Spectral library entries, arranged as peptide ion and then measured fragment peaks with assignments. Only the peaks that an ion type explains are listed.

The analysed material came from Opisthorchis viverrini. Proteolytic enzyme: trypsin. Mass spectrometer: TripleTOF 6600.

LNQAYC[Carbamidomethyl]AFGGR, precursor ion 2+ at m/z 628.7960
<200.138, 0.058> a2,
<211.106, 0.152> b2-NH3,
<228.133, 0.255> b2,
<289.161, 0.118> y3,
<356.190, 0.286> b3,
<427.228, 0.201> b4,
<436.231, 0.198> y4,
<506.712, 0.061> y9-NH3 2+,
<507.267, 0.066> y5,
<515.224, 0.077> y9 2+,
<590.287, 0.099> b5,
<620.282, 0.110> p-NH3 2+,
<667.297, 0.276> y6,
<821.358, 0.055> b7,
<830.365, 1.000> y7,
<901.392, 0.666> y8,
<1012.421, 0.077> y9-NH3,
<1029.454, 0.323> y9,
<1143.504, 0.234> y10
Confidence in the match: confident, 99%